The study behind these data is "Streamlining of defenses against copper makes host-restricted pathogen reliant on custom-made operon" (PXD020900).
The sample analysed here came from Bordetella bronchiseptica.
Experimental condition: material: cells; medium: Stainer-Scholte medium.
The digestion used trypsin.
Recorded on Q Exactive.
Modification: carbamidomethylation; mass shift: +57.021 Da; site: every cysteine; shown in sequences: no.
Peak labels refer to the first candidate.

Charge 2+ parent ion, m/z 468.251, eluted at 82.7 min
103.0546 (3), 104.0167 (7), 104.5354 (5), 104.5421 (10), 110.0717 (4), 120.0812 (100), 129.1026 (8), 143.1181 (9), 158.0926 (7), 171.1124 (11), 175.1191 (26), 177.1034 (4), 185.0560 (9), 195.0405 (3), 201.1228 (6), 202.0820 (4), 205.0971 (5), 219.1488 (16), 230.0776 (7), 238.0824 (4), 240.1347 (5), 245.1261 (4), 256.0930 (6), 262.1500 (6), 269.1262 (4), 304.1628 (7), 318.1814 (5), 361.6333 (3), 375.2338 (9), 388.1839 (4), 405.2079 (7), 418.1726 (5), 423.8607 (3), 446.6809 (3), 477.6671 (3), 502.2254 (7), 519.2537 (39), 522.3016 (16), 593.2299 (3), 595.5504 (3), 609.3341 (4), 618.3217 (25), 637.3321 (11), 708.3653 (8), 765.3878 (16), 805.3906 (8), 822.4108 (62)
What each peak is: 175.1191 (y1), 304.1628 (y2), 405.2079 (y3), 519.2537 (y4), 618.3217 (y5), 765.3878 (y6), 822.4108 (y7), 171.1124 (b2), 318.1814 (b3), 158.0926 (y1-17), 388.1839 (y3-17), 502.2254 (y4-17), 805.3906 (y7-17), 143.1181 (a2), 177.1034 (internal GF-28), 205.0971 (internal GF), 120.0812 (imm(F))
Best hit: IGFVNTER [very high]
Modified residues: none
Explained intensity: 65%
Bond coverage: 7 of 7
Measured neutral mass: 934.487 Da
Order not shown by the fragments: none
Likely co-fragmented peptide: DNADFISR (2+, m/z 469.22): 230.0776 (b2), 262.1500 (y2), 375.2338 (y3), 522.3016 (y4), 637.3321 (y5), 708.3653 (y6)